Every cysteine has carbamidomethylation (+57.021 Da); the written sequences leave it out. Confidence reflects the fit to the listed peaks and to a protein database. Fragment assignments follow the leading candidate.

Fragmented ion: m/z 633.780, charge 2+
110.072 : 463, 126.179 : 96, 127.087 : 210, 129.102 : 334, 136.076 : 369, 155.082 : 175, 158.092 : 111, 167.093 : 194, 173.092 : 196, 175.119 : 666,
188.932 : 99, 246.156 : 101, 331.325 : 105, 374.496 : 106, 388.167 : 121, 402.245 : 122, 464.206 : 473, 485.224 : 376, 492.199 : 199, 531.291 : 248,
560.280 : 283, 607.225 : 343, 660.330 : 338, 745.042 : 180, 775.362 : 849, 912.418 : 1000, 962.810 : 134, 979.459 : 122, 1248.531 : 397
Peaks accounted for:
175.119 → y_1
402.245 → y_3
531.291 → y_4
660.330 → y_5
775.362 → y_6
912.418 → y_7
485.224 → y_8++
492.199 → b_4
607.225 → b_5
158.092 → y_1-NH3
464.206 → a_4
110.072 → imm. H
Possible peptides:
1. [Gln->pyro-Glu]-QWGHDEEQVR [confident, 99%]
Chemical formula: C54H75N17O19
Calculated mass: 1265.5425 Da
Explained intensity: 62%
Bonds covered: 7 of 9
Organism: Pseudomonas aeruginosa
Measured neutral mass: 1265.545 Da
Stretches of unproven order: Q1-W2, Q8-V9

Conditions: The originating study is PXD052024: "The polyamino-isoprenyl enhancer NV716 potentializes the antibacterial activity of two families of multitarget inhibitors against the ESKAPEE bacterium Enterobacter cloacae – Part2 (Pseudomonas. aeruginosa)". The specimen is from Pseudomonas aeruginosa BWHPSA046. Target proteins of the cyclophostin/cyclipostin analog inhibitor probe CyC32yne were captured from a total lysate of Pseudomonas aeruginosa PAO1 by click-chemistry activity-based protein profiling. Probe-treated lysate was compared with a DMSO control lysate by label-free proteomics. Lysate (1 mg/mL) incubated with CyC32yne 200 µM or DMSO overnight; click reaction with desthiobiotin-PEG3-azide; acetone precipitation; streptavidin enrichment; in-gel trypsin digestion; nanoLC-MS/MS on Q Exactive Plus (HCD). Sample conditions: strain: PAO1; material: total cell lysate; extract: streptavidin enrichment of desthiobiotin-clicked proteins. The enzyme used for digestion was trypsin. The data come from Q Exactive Plus. Note that fragments of known charge are reported as if singly charged.